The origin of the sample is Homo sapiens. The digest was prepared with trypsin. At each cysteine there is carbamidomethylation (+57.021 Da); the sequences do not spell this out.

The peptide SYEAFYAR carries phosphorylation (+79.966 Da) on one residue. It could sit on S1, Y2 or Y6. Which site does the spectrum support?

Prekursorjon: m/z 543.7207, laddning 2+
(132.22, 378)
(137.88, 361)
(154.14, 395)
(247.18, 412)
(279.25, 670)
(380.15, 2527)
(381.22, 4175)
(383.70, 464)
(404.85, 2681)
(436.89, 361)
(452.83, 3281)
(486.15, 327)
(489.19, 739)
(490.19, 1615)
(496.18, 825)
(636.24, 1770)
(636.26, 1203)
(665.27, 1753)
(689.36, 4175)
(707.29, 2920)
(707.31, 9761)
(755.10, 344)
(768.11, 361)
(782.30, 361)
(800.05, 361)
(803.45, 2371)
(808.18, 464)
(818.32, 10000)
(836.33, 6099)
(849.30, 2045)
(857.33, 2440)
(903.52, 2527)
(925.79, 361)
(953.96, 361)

The modified residue is Y6: SYEAFY[+79.9663]AR. For b3 at 380.15, y5 at 707.29 and y6 at 836.33, Y6 gives a match and placement on Y2 gives none. Agreement with b3 at 380.15, y5 at 707.29 and y6 at 836.33 is found for Y6 but not for S1.

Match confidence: 99%
Peak assignments:
  380.15 b3
  489.19 y3
  636.26 y4
  707.29 y5
  818.32 y6-H2O
  836.33 y6